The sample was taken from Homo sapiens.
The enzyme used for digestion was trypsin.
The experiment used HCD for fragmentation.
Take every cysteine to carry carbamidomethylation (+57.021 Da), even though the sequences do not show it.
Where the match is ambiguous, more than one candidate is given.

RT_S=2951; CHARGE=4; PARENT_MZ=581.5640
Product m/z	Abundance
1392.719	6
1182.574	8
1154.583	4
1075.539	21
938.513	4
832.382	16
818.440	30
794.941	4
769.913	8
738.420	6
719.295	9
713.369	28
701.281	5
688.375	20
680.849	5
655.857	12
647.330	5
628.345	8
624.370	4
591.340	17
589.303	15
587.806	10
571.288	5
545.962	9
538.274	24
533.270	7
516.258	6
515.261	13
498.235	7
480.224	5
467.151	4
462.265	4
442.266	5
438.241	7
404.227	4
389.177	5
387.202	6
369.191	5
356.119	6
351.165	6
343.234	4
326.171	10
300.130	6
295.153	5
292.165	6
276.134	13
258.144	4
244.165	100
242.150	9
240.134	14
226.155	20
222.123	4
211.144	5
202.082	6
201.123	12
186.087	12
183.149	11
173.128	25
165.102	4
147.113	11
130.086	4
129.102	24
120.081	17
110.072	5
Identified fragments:
147.11  y1
244.17  y2
343.23  y3
591.34  y11²⁺
655.86  y12²⁺
713.37  y13²⁺
769.91  y14²⁺
818.44  y15²⁺
545.96  y15³⁺
201.12  b2
442.27  b4
589.30  b5
688.38  b6
129.10  y1-H2O
130.09  y1-NH3
226.16  y2-H2O
571.29  b5-H2O
624.37  b6-CH4SO
1182.57  b11-NH3
173.13  a2
183.15  internal-PL-CO
211.14  internal-PL
242.15  internal-LQ
326.17  internal-PLD
Peptide call: SLLQM[Oxidation]VPLDEGASERPLQVPK, 99%
Chemical formula: C101H171N27O33S | Matched intensity: 56% | Bond coverage: 11 of 20 | Protein: Inositol polyphosphate 5-phosphatase OCRL (OCRL, Q01968) | Protein positions: 716-736 | Residues the ladder does not order: S1-L2, L3-Q4, G11-Q18